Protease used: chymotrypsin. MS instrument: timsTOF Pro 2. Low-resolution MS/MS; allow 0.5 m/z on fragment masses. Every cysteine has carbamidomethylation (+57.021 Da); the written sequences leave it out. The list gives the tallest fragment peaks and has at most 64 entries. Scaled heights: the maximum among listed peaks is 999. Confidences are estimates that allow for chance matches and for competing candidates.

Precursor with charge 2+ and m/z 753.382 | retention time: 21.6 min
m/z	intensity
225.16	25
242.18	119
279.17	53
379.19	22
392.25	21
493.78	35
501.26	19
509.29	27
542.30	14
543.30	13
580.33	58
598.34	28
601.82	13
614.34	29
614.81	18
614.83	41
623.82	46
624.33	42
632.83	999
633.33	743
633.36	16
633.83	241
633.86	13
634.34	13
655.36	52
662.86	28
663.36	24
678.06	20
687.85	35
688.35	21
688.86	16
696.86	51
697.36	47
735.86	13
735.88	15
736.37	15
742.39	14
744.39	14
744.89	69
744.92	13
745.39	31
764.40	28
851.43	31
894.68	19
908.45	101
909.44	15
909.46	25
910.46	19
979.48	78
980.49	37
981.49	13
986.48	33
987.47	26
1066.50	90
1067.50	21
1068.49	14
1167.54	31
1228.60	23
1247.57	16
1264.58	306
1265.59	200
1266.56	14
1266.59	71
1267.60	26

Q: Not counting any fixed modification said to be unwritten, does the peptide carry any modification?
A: No reportable modification.

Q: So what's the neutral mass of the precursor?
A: By the relation M = (m/z − 1.00728) × 2, M is 1504.749 Da.

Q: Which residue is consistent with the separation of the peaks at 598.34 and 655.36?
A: They sit 57.02 apart, and that matches glycine (G) (residue mass 57.02).

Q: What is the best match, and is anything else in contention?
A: IQPTSAGSTDRLPY (confident)

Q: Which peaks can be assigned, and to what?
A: 632.83: y12²⁺ | 1264.58: y12 | 1265.59: y12 13C | 242.18: b2 | 908.45: y8 | 1066.50: y10 | 979.48: y9 | 580.33: b6-H2O | 279.17: y2 | 655.36: b7 | 696.86: y13²⁺ | 623.82: y12-H2O²⁺ | 980.49: y9 13C | 687.85: y13-H2O²⁺ | 851.43: y7 | 1167.54: y11 | 614.34: b12²⁺ | 598.34: b6 | 662.86: b13²⁺ | 764.40: y6 | 509.29: b5-H2O | 225.16: b2-NH3 | 663.36: y5 | 392.25: y3 | 1067.50: y10 13C | 909.44: y8 13C | 742.39: b8

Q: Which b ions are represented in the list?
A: b2, b6, b7, b8, b12 and b13.

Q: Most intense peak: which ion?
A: m/z 632.83 corresponds to y12²⁺, i.e. the last 12 residues (PTSAGSTDRLPY), charge 2+.

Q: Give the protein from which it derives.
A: Isoform 4 of Microtubule-associated protein 2 (MAP2, P11137-4), residues 210 to 223.